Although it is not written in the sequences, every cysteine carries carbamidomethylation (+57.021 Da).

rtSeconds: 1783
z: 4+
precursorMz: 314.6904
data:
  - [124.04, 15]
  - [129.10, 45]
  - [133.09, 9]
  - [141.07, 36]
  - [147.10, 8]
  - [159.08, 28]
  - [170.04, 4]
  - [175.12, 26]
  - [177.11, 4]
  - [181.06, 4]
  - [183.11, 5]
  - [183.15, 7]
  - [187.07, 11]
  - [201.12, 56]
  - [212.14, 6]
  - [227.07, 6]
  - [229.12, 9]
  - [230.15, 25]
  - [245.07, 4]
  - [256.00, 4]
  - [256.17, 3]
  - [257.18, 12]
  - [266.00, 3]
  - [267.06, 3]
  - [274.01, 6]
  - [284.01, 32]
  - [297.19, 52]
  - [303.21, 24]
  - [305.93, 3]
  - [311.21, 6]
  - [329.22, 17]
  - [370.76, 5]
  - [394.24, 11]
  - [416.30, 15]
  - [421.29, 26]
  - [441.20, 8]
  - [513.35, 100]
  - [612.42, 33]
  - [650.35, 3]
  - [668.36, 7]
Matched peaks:
mz,ion
159.08,a2
175.12,y1
187.07,b2
201.12,internal-DL-CO
212.14,internal-TK-H2O
229.12,internal-DL
230.15,internal-TK
257.18,y4(2+)
303.21,y2
311.21,internal-TKV-H2O
329.22,internal-TKV
370.76,y6(2+)
416.30,y3
421.29,y7(2+)
513.35,y4
612.42,y5
Possible identities:
1. GEDLTKVPLKR | 0.99
Theoretical neutral mass: 1254.7296 Da
Error: +2.3 ppm
Cleavages seen: 8 of 10
From protein: Lariat debranching enzyme (DBR1, Q9UK59)
Species: Homo sapiens
Order taken from the database: G1-E2, D3-L4

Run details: Source organism: Homo sapiens. Fragmentation | HCD.